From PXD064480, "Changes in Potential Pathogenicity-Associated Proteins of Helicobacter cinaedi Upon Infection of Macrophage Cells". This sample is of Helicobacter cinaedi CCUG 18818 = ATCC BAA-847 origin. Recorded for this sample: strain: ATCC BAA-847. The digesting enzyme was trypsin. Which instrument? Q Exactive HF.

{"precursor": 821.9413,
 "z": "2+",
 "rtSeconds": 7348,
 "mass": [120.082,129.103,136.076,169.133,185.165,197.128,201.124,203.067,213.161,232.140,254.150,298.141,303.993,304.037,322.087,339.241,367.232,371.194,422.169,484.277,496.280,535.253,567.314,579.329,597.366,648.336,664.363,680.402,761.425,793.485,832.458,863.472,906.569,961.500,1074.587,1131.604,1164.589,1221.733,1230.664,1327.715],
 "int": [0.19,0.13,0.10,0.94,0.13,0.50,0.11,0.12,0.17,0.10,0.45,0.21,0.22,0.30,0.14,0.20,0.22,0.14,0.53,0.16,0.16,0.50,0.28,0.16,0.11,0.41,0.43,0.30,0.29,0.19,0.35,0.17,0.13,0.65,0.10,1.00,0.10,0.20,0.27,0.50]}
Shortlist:
#1 N[Deamidated]SIPVGLEAIIIC[Carbamidomethyl]DK (98%)
PTMs: deamidation on N1 and carbamidomethylation on C13; Formula: C72H123N17O24S; Monoisotopic mass: 1641.8648 Da; Share of listed intensity explained: 71%; Bond coverage: 11 of 14; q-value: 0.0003; Protein match: Aminoacyl-histidine dipeptidase (pepD, A0AAI8QH35); Location: 235-249; Order not shown by the fragments: N1-S2, C13-K15
Identified fragments: 129.10 -> y(1)-H2O, 169.13 -> int. PV-CO, 197.13 -> int. PV, 201.12 -> int. SI, 203.07 -> b(2), 254.15 -> int. PVG, 298.14 -> b(3)-H2O, 367.23 -> int. IPVG, 371.19 -> int. GLEA, 422.17 -> y(3), 535.25 -> y(4), 567.31 -> int. PVGLEA, 648.34 -> y(5), 664.36 -> y(12)^2, 761.43 -> y(6), 832.46 -> y(7), 961.50 -> y(8), 1074.59 -> y(9), 1131.60 -> y(10), 1230.66 -> y(11), 1327.72 -> y(12)